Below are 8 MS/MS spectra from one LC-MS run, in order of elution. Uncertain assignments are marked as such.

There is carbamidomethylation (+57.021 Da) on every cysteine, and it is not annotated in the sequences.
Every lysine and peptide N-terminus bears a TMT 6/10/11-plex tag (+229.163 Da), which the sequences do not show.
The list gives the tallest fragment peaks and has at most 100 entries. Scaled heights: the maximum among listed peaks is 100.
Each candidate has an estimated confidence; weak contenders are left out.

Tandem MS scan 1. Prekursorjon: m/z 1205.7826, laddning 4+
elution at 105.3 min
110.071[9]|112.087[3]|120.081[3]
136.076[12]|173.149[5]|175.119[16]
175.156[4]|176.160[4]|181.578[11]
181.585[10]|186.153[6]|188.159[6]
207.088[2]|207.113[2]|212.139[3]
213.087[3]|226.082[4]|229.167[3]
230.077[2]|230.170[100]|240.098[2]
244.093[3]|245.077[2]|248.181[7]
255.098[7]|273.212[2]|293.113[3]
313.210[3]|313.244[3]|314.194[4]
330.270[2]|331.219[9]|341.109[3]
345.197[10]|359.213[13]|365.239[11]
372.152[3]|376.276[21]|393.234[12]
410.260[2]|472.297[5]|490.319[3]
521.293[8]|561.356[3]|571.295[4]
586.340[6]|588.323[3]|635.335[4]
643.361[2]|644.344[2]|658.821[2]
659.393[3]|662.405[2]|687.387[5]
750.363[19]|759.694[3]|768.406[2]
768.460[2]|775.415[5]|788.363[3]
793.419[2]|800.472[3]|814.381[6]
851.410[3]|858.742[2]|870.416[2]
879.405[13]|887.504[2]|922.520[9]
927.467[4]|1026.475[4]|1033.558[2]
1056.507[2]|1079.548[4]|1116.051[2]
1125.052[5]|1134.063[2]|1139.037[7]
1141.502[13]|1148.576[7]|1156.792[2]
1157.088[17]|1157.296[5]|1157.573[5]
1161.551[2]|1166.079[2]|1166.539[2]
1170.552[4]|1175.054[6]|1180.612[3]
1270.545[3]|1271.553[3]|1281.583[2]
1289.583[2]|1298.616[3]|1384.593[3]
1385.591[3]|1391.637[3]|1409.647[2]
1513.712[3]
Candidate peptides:
  YQNDEFDENVS[Phospho]HKNDAVGS[Phospho]IAYEMEQNEINEQERR selected as M+1 65%
  YQNDEFDENVS[Phospho]HKNDAVGSIAY[Phospho]EMEQNEINEQERR selected as M+1 15%
  YQNDEFDENVSHKNDAVGS[Phospho]IAY[Phospho]EMEQNEINEQERR selected as M+1 10%
  other 10%
Observed mass: 4819.101 Da (M+1 peak)
Ion assignments for the leading candidate: 230.170 [intact tag], 750.363 [b4], 175.119 [y1], 1141.502 [b7], 879.405 [b5], 393.234 [b1], 136.076 [immonium Y], 365.239 [a1], 110.071 [immonium H], 331.219 [y2], 521.293 [b2], 1139.037 [y19-H3PO4++], 814.381 [y6-NH3], 314.194 [y2-NH3], 635.335 [b3], 571.295 [y4-NH3], 927.467 [y7-NH3], 1026.475 [b6], 1170.552 [y9-NH3], 1385.591 [b9 13C], 851.410 [a5], 313.210 [y2-H2O], 1384.593 [b9], 1271.553 [b8 13C], 120.081 [immonium F], 372.152 [internal EQN], 788.363 [y12++], 112.087 [immonium R-NH3], 588.323 [y4], 1298.616 [y10-NH3], 1270.545 [b8], 1056.507 [y8-NH3]

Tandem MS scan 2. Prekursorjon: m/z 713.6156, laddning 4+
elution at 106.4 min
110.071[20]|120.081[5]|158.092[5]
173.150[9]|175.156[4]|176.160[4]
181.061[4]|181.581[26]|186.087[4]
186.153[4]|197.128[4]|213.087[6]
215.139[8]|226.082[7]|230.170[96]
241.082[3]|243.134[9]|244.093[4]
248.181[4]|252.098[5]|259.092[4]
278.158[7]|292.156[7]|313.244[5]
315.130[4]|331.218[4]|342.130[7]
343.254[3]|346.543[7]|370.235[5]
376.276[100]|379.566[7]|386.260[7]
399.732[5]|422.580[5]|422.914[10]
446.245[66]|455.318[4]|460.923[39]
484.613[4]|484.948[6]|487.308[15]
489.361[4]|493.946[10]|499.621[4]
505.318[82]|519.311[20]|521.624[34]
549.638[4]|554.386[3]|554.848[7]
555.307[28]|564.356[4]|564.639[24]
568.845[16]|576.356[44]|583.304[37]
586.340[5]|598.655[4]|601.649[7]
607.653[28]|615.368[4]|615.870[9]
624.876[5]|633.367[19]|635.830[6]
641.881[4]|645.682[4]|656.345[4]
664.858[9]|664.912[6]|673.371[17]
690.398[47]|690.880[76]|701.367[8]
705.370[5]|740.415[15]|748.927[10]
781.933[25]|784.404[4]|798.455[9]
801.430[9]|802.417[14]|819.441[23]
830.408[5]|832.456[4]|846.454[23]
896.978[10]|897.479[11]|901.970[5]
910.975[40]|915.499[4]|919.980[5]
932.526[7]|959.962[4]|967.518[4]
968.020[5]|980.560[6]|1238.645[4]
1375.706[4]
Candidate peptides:
  TDHPKVEDVT[Phospho]EELENAEK selected as M+1 99%
Observed mass: 2850.433 Da (M+1 peak); Residues the ladder does not order: P4-K5, T10-E12
Ion assignments: 376.276 [y1], 230.170 [intact tag], 505.318 [y2], 690.880 [b8++], 446.245 [b2], 690.398 [y4], 576.356 [y3], 910.975 [b12-H3PO4++], 460.923 [b8+++], 583.304 [b3], 555.307 [a3], 781.933 [b10-H3PO4++], 846.454 [b11-H3PO4++], 819.441 [y5], 110.071 [immonium H], 519.311 [b5++], 633.367 [b7++], 673.371 [y4-NH3], 568.845 [b6++], 740.415 [b9++], 487.308 [y2-H2O], 493.946 [b9+++], 422.914 [b7+++ 13C], 801.430 [y5-H2O], 798.455 [internal PKVED], 243.134 [internal EL], 215.139 [internal EL-CO], 346.543 [b5+++], 292.156 [b3++], 379.566 [b6+++], 932.526 [y6], 226.082 [internal EN-H2O], 968.020 [b13-H3PO4++ 13C], 158.092 [internal NA-CO], 422.580 [b7+++], 331.218 [b1], 186.087 [internal NA], 244.093 [internal EN], 259.092 [internal EE], 455.318 [internal PK], 967.518 [b13-H3PO4++], 315.130 [internal ENA], 915.499 [y6-NH3], 959.962 [b12++], 241.082 [internal EE-H2O], 554.386 [internal PKV]

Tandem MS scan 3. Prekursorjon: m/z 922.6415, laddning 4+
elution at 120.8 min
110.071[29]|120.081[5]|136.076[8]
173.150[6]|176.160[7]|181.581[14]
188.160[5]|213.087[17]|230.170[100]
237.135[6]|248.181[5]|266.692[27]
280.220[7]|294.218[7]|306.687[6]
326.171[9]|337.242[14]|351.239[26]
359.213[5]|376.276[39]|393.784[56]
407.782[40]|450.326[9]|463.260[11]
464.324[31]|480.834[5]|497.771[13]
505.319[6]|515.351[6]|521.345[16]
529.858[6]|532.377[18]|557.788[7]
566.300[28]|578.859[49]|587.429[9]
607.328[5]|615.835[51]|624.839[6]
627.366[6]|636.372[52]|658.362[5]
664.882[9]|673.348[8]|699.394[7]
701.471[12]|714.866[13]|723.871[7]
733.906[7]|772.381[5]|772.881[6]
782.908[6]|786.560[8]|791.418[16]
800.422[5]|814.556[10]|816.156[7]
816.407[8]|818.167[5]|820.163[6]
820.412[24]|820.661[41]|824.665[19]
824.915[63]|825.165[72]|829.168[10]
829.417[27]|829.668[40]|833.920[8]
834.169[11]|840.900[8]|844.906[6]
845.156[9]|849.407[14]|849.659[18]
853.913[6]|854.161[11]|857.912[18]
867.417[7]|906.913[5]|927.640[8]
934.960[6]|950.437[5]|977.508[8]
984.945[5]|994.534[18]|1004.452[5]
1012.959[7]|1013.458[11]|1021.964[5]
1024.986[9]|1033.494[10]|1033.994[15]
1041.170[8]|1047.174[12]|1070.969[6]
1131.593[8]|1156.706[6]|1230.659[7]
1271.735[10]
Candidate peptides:
  KNILNDDGS[Phospho]S[Phospho]DGNDT[Phospho]DVHS[Phospho]MFDRK 90%
Observed mass: 3686.537 Da; Residues the ladder does not order: S9-S19, M20-D22
Ion assignments: 230.170 [intact tag], 636.372 [b7++], 615.835 [y8-H3PO4++], 578.859 [b6++], 407.782 [b3++], 376.276 [y1], 464.324 [b4++], 110.071 [immonium H], 566.300 [y7-H3PO4++], 266.692 [y2++], 351.239 [b2++], 532.377 [y2], 994.534 [y6-H3PO4], 521.345 [b5++], 497.771 [y6-H3PO4++], 701.471 [b2], 463.260 [y5++], 1271.735 [b7], 814.556 [b3], 587.429 [b1], 664.882 [b8++], 927.640 [b4], 786.560 [a3], 1131.593 [y7-H3PO4], 673.348 [y9-H3PO4++], 294.218 [b1++], 699.394 [b9-H3PO4++], 1230.659 [y8-H3PO4], 1156.706 [b6], 627.366 [b7-H2O++], 515.351 [y2-NH3], 120.081 [immonium F]

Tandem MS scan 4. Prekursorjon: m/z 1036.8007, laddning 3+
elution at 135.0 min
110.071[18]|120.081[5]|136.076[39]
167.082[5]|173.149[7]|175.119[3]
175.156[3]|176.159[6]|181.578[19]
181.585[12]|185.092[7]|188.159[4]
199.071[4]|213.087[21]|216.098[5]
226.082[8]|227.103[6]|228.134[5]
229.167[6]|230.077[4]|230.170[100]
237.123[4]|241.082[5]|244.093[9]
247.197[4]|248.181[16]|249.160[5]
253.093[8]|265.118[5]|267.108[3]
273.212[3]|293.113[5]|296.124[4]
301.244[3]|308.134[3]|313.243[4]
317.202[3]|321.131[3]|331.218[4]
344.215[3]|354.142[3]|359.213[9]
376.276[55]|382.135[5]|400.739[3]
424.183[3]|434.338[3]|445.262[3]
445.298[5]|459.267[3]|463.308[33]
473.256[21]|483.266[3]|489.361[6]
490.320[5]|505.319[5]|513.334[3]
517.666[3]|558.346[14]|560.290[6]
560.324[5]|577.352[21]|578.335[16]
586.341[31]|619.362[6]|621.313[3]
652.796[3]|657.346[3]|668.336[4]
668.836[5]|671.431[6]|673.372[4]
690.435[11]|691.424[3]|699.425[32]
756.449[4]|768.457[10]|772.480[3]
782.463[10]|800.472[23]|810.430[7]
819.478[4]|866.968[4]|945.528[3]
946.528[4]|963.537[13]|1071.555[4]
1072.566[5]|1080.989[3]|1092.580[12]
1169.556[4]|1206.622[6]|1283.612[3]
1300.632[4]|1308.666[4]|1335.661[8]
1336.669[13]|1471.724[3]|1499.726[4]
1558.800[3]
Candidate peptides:
  ENLLTYENEY[Phospho]IN[Deamidated]NS[Phospho]SNEINSK selected as M+1 30%
  ENLLTYENEY[Phospho]INN[Deamidated]S[Phospho]SNEINSK selected as M+1 30%
  ENLLTYENEY[Phospho]INNS[Phospho]SN[Deamidated]EINSK selected as M+1 20%
  ENLLTYENEYINNS[Phospho]S[Phospho]NEINSK selected as M+2 10%
  other 10%
Observed mass: 3107.380 Da (M+1 peak)
Ion assignments for the leading candidate: 230.170 [intact tag], 376.276 [y1], 136.076 [immonium Y], 463.308 [y2], 699.425 [b4], 586.341 [b3], 800.472 [b5], 473.256 [b2], 577.352 [y3], 558.346 [a3], 1336.669 [b9 13C], 963.537 [b6], 1092.580 [b7], 690.435 [y4], 782.463 [b5-H2O], 359.213 [b1], 244.093 [internal EN], 1335.661 [b9], 226.082 [internal EN-H2O], 1206.622 [b8], 671.431 [a4], 265.118 [internal TY], 228.134 [internal NL], 560.324 [y3-NH3], 445.298 [y2-H2O], 216.098 [internal EN-CO], 293.113 [internal YE], 331.218 [a1], 237.123 [internal TY-CO], 819.478 [y5], 946.528 [b6-H2O 13C], 230.077 [internal N[Deamidated]N], 772.480 [a5], 945.528 [b6-H2O], 445.262 [a2]

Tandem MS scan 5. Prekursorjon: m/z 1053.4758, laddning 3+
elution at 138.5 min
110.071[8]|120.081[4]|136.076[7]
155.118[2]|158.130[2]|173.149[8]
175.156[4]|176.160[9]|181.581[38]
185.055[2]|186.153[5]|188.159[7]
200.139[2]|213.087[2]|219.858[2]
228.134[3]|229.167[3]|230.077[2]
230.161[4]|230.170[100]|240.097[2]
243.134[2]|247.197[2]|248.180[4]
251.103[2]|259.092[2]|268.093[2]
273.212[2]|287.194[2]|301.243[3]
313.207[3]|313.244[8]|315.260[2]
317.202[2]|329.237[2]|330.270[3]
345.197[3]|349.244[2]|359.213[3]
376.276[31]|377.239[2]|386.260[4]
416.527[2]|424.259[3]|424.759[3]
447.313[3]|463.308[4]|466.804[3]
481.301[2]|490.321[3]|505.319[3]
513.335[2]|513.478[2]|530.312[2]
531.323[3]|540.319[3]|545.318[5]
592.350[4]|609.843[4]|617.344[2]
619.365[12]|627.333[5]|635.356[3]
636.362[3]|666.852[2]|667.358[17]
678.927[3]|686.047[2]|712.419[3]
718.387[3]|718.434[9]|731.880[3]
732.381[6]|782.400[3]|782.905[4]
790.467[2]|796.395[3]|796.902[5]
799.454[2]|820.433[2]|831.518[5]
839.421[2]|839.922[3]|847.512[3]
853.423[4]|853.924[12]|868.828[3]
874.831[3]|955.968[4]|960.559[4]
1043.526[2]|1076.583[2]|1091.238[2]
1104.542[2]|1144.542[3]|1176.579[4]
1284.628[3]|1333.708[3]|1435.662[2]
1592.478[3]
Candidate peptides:
  MKELEEDEENLNDDS[Phospho]LKGDS[Phospho] selected as M+1 55%
  other 45%
Observed mass: 3157.406 Da (M+1 peak)
Ion assignments: 230.170 [intact tag], 667.358 [b7++], 853.924 [b10++ 13C], 732.381 [b8++ 13C], 796.902 [b9++ 13C], 545.318 [b5++], 609.843 [b6++], 853.423 [b10++], 1333.708 [b7], 424.759 [b3++ 13C], 731.880 [b8++], 796.395 [b9++], 424.259 [b3++], 847.512 [b3], 617.344 [y4-H3PO4]

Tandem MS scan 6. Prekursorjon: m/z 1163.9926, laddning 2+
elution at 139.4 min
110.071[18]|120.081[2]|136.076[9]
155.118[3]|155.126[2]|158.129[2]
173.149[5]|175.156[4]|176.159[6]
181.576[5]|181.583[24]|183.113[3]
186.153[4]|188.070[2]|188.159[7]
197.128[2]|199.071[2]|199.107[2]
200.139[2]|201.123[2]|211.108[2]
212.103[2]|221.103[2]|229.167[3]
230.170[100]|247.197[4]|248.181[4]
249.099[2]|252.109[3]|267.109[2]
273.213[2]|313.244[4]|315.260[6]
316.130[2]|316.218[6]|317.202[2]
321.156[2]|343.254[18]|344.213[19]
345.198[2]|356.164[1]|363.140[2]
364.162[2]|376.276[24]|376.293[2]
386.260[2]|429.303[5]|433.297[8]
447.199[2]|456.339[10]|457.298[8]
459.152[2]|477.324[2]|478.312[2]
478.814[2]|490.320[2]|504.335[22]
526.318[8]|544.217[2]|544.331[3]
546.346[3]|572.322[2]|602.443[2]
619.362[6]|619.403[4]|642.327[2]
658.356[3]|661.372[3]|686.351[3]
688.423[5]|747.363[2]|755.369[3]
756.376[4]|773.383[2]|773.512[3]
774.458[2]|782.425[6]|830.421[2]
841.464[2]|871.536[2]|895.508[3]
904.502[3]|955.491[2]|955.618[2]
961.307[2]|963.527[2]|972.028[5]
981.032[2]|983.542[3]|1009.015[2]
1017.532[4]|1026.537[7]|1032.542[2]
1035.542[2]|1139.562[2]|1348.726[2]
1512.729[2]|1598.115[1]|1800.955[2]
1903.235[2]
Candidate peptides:
  NLSCS[Phospho]LS[Phospho]NS[Phospho]IYDAGK 75%
  NLS[Phospho]CSLS[Phospho]NS[Phospho]IYDAGK 20%
Observed mass: 2325.971 Da
Ion assignments for the leading candidate: 230.170 [intact tag], 376.276 [y1], 504.335 [y3], 344.213 [b1], 136.076 [immonium Y], 457.298 [b2], 526.318 [b3-H2O], 433.297 [y2], 316.218 [a1], 782.425 [y5], 619.362 [y4], 429.303 [a2], 686.351 [b4-H2O], 895.508 [y6], 544.331 [b3], 773.383 [b5-H3PO4]

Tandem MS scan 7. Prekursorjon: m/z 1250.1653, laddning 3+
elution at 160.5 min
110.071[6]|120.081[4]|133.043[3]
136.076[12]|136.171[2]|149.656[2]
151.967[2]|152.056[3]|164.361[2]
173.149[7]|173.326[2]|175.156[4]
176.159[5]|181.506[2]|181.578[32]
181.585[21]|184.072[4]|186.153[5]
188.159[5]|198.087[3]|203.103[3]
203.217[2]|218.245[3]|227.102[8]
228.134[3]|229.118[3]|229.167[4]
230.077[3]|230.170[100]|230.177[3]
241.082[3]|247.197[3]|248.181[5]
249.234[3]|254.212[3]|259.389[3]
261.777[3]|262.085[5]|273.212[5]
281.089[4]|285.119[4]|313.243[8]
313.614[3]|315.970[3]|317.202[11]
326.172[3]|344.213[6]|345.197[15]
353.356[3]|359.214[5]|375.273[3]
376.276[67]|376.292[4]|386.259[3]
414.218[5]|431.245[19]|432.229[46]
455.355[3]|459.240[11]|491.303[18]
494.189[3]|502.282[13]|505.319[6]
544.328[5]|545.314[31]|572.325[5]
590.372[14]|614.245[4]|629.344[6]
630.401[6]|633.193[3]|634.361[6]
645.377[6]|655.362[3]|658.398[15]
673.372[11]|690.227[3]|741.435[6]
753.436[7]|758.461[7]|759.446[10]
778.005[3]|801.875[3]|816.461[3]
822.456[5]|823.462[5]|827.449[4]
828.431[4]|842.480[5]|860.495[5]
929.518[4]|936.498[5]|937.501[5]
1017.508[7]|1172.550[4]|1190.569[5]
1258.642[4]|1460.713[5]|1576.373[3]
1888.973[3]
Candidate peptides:
  SDIITTCLDNDYSNM[Oxidation]NYS[Phospho]S[Phospho]DNS[Phospho]YVDK 15%
  SDIITTCLDNDY[Phospho]SNM[Oxidation]NYS[Phospho]SDNS[Phospho]YVDK 10%
  SDIITTCLDNDY[Phospho]SNM[Oxidation]NYSS[Phospho]DNS[Phospho]YVDK 10%
  SDIITTCLDNDYSNM[Oxidation]NY[Phospho]SS[Phospho]DNS[Phospho]YVDK 10%
  other 55%
Observed mass: 3747.474 Da
Ion assignments for the leading candidate: 230.170 [intact tag], 376.276 [y1], 432.229 [b2], 545.314 [b3], 491.303 [y2], 658.398 [b4], 590.372 [y3], 136.076 [immonium Y], 317.202 [b1], 759.446 [b5], 753.436 [y4], 741.435 [b5-H2O], 630.401 [a4], 860.495 [b6], 937.501 [y6-H3PO4 13C], 842.480 [b6-H2O], 822.456 [y5-H3PO4], 414.218 [b2-H2O], 936.498 [y6-H3PO4], 133.043 [immonium C(cam)]

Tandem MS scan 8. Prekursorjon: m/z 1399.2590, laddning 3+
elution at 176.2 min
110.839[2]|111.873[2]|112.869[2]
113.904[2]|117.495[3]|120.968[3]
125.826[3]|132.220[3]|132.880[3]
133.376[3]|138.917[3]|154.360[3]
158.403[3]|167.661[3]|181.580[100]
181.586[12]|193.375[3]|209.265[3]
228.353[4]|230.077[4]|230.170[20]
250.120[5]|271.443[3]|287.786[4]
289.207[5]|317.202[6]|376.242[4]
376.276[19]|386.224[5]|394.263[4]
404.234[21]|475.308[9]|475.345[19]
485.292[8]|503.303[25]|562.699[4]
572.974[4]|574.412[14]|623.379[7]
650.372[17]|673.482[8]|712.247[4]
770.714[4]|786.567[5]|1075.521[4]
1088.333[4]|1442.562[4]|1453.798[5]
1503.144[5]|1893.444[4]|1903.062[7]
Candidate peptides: no confident match
Observed mass: 4194.755 Da

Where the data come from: The sample comes from Plasmodium falciparum 3D7. Experimental condition: strain: 3D7 DiCre PP7-HA:loxP; material: schizonts (saponin-lysed parasite pellet); medium: RPMI 1640 with Albumax II in human erythrocytes; extract: SMOAC phosphopeptide enrichment, basic reversed-phase fractionation; tmt channels: vehicle (DMSO) vs rapamycin-induced PP7 disruption, 5 each; fraction: fraction 4. The protease here was trypsin. For these measurements the instrument was Orbitrap Eclipse and fragmentation was done by HCD.